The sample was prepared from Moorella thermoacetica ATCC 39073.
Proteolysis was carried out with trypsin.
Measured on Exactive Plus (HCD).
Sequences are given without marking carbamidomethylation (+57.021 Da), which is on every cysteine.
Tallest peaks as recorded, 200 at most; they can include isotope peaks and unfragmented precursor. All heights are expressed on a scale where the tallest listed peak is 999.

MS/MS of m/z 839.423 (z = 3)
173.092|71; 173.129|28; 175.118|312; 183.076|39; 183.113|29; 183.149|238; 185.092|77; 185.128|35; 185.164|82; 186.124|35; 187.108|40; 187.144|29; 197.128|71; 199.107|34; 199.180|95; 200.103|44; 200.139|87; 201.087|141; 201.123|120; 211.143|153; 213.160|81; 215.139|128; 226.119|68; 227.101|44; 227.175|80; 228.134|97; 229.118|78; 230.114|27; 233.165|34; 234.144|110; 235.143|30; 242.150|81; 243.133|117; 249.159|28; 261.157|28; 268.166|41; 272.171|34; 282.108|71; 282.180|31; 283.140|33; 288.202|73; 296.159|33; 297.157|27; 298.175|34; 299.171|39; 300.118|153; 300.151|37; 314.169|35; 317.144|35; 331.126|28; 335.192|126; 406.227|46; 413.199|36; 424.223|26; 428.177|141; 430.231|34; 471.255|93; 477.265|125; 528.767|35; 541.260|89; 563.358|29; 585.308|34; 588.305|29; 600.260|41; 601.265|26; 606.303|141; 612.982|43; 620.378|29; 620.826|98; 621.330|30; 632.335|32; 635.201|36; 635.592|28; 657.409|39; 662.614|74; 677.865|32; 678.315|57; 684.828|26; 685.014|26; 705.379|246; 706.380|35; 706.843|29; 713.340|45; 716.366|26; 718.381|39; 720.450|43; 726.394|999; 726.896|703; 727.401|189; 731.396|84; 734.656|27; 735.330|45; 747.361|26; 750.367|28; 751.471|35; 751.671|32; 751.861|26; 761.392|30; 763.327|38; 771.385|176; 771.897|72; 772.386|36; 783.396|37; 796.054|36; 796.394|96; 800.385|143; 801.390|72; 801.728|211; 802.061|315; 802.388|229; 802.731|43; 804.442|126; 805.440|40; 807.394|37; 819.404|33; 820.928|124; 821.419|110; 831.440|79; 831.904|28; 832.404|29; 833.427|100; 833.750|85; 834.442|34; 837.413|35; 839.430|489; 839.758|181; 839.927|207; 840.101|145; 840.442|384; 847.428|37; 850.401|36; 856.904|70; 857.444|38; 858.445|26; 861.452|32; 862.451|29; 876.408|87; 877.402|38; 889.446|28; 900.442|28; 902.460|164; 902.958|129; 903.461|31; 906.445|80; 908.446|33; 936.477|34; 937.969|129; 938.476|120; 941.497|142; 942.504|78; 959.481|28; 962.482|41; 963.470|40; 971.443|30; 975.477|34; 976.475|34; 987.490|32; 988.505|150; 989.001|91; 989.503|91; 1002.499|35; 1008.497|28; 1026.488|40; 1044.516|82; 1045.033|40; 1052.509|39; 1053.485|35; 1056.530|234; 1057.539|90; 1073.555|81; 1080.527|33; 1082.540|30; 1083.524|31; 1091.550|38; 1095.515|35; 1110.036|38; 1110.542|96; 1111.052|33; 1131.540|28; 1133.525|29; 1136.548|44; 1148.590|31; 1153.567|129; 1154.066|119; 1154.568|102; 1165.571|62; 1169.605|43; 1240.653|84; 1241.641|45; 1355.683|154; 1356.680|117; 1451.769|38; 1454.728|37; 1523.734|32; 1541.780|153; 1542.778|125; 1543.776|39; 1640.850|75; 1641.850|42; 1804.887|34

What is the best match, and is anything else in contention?
- LPSDQTAYVSVDALN[Deamidated]HVVEAATSK (high)

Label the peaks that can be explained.
internal TA 173.092 | internal EA-18 183.076 | a(2) 183.149 | internal PS 185.092 | internal AL 185.128 | internal VS 187.108 | internal EA 201.087 | internal LN[Deamidated]-28 201.123 | b(2) 211.143 | internal LN[Deamidated] 229.118 | internal QT 230.114 | y(2) 234.144 | internal PSD-18 282.108 | b(3) 298.175 | internal PSD 300.118 | internal SDQ 331.126 | y(3) 335.192 | y(4) 406.227 | b(4) 413.199 | internal PSDQ 428.177 | y(9)^2+ 471.255 | y(5) 477.265 | y(10)^2+ 528.767 | b(5) 541.260 | y(11)^2+ 585.308 | y(6)-18 588.305 | internal PSDQTA 600.260 | internal PSDQTA M+1 601.265 | y(6) 606.303 | y(12)^2+ 620.826 | y(12)^2+ M+1 621.330 | y(7) 705.379 | y(7) M+1 706.380 | b(7) 713.340 | y(15)^2+ 771.385 | y(23)^3+ 801.728 | y(23)^3+ M+1 802.061 | y(23)^3+ M+2 802.388 | y(8) 804.442 | y(8) M+1 805.440 | y(16)^2+ 820.928 | parent-18^3+ 833.427 | parent-17^3+ 833.750 | b(16)^2+ 856.904 | b(8) 876.408 | y(17)^2+ 902.460 | y(17)^2+ M+1 902.958 | y(17)^2+ M+2 903.461 | b(17)^2+ 906.445 | y(18)^2+ 937.969 | y(18)^2+ M+1 938.476 | y(9) 941.497 | y(9) M+1 942.504 | b(9) 975.477 | b(9) M+1 976.475 | y(19)^2+ 988.505 | y(19)^2+ M+1 989.001 | y(19)^2+ M+2 989.503 | b(10)-18 1044.516 | y(20)^2+ 1052.509 | y(10) 1056.530 | y(10) M+1 1057.539 | b(21)-18^2+ 1082.540 | b(21)^2+ 1091.550 | y(21)^2+ 1110.036 | y(21)^2+ M+1 1110.542 | y(21)^2+ M+2 1111.052 | b(22)-17^2+ 1133.525 | y(22)^2+ 1153.567 | y(22)^2+ M+1 1154.066 | y(22)^2+ M+2 1154.568 | y(11) 1169.605 | y(12) 1240.653 | y(13) 1355.683 | y(13) M+1 1356.680 | y(14) 1454.728 | y(15) 1541.780 | y(15) M+1 1542.778 | y(15) M+2 1543.776 | y(16) 1640.850 | y(16) M+1 1641.850